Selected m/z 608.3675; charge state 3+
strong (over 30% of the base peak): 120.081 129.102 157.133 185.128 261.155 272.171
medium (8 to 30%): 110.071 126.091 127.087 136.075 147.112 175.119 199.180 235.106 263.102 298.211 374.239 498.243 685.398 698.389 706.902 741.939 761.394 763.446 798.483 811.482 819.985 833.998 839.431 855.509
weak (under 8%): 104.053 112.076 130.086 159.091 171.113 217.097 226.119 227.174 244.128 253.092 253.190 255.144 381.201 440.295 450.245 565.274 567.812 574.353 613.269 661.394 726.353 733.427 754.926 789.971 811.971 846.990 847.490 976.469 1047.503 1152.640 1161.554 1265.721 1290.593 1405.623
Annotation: no assignments
Candidate sequences: no confident match

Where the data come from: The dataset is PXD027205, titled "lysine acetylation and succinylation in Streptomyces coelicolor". Taxon: Streptomyces coelicolor. Mycelium from TSB with 50 mM glucose was lysed in urea buffer with deacetylase inhibitors, TCA-precipitated and trypsin-digested. Acetyl- or succinyl-lysine peptides were enriched with antibody beads and run by nanoLC-MS/MS, data-dependent top 20, on a Q Exactive Orbitrap. Conditions of this sample: strain: M145; material: mycelium cells; medium: TSB with 50 mM glucose; time: log phase, 2 days. Enzyme used for proteolysis: trypsin. Setup: Q Exactive HF-X, HCD.